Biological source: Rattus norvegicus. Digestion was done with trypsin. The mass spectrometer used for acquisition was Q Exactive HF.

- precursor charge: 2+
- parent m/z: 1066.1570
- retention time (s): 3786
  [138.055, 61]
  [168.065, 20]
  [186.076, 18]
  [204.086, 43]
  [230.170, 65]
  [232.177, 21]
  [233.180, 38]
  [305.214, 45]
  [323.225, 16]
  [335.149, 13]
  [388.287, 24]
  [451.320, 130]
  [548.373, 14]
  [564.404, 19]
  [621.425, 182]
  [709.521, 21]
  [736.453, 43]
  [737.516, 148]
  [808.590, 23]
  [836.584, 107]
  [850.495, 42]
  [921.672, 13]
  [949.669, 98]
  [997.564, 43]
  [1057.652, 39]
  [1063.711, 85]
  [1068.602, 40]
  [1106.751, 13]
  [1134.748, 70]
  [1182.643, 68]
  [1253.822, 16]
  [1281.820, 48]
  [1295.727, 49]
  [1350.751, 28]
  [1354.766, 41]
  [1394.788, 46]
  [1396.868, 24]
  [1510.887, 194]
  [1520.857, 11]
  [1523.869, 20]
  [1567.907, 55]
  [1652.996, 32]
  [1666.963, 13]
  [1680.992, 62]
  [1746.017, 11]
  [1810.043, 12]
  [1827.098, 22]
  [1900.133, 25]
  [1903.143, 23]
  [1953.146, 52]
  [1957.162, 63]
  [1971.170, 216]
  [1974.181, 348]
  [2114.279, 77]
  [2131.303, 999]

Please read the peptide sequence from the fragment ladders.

In neutral form, the 2+ precursor at m/z 1066.1570 has a mass of 2130.299 Da.

Start at 19.018 (water plus a proton) and follow the y series from the C-terminus:
y1 451.320: +432.302 = K(+304.21)
y2 564.404: +113.084 = L/I
y3 621.425: +57.021 = G
y4 736.453: +115.028 = D
y5 850.495: +114.042 = N
y6 997.564: +147.069 = F
y7 1068.602: +71.038 = A
y8 1182.643: +114.041 = N
y9 1295.727: +113.084 = L/I
y10 1394.788: +99.061 = V
What is left from the last y ion to MH+: 736.52 = K(+304.21) with the terminal +304.21

Beginning at a proton (1.007), read the b ions from the N-terminus:
b1 737.516: +736.509 = K(+304.21) with the terminal +304.21
b2 836.584: +99.068 = V
b3 949.669: +113.085 = L/I
b4 1063.711: +114.042 = N
b5 1134.748: +71.037 = A
b6 1281.820: +147.072 = F
b8 1510.887: +229.067 = a gap (could be D + N, in either order)
b9 1567.907: +57.020 = G
b10 1680.992: +113.085 = L/I
From: last b ion; to: whole peptide (MH+ - H2O); difference: 432.30 = K(+304.21)

Matched to (tmtpro)-K(tmtpro)VINAFNDGLK(tmtpro), 2130.298 Da calc. The masses do not tell L from I, so that choice is not read from the ladders.

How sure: 99%
Assigned peaks: 305.21 (cleaved tag), 451.32 (y1), 564.40 (y2), 621.43 (y3), 709.52 (a1), 736.45 (y4), 737.52 (b1), 808.59 (a2), 836.58 (b2), 850.50 (y5), 921.67 (a3), 949.67 (b3), 997.56 (y6), 1057.65 (p-NH3 2+), 1063.71 (b4), 1068.60 (y7), 1106.75 (a5), 1134.75 (b5), 1182.64 (y8), 1253.82 (a6), 1281.82 (b6), 1295.73 (y9), 1394.79 (y10), 1510.89 (b8), 1567.91 (b9), 1653.00 (a10), 1680.99 (b10), 2131.30 (p)